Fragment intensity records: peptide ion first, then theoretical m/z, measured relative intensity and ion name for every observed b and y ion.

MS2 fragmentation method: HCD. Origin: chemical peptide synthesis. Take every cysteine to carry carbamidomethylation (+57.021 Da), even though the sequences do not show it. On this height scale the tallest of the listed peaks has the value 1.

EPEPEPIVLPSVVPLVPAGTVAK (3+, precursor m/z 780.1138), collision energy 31
147.113 0.128 y1
218.150 0.077 y2
227.103 0.333 b2
322.192 0.154 y7++
356.145 0.103 b3
371.727 0.051 y8++
453.198 0.128 b4
476.795 0.205 y10++
582.241 0.077 b5
643.377 0.615 y7
724.448 0.410 y15++
742.446 0.128 y8
792.377 0.179 b7
891.446 0.718 b8
952.583 0.410 y10
1004.530 1.000 b9
1188.615 0.179 b11
1287.683 0.231 b12
1386.751 0.154 b13

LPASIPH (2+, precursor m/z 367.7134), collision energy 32
156.077 0.270 y1
211.144 0.040 b2
253.130 1.000 y2
311.171 0.530 y6++
366.214 0.030 y3
369.213 0.050 b4
453.246 0.110 y4
524.283 0.230 y5
621.336 0.040 y6

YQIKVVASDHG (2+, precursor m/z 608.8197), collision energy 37
213.098 0.380 y2
292.129 1.000 b2
293.135 0.080 y6++
328.125 0.120 y3
405.213 0.080 b3
406.717 0.040 y8++
415.157 0.190 y4
463.259 0.020 y9++
486.194 0.330 y5
571.304 0.020 b10++
585.263 0.340 y6
632.377 0.110 b5
684.331 0.280 y7
812.426 0.240 y8
925.510 0.160 y9

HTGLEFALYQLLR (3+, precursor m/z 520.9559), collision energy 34
175.119 0.240 y1
239.114 0.110 b2
265.176 0.010 y4++
269.635 0.020 b5++
288.203 0.190 y2
296.135 0.030 b3
343.169 0.060 b6++
346.708 0.120 y5++
378.687 0.090 b7++
401.287 0.420 y3
403.250 0.020 y6++
409.219 0.140 b4
435.229 0.020 b8++
529.346 0.710 y4
538.262 0.520 b5
685.330 0.460 b6
692.409 1.000 y5
756.367 0.500 b7
805.493 0.360 y6
869.452 0.190 b8
876.530 0.100 y7
1023.599 0.020 y8
1032.515 0.020 b9
1160.573 0.010 b10

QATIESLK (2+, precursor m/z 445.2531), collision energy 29
147.113 0.480 y1
200.103 0.080 b2
260.197 0.150 y2
295.181 0.040 y5++
345.705 0.070 y6++
347.229 0.450 y3
476.271 1.000 y4
589.356 0.430 y5
690.403 0.570 y6
743.393 0.030 b7
761.440 0.130 y7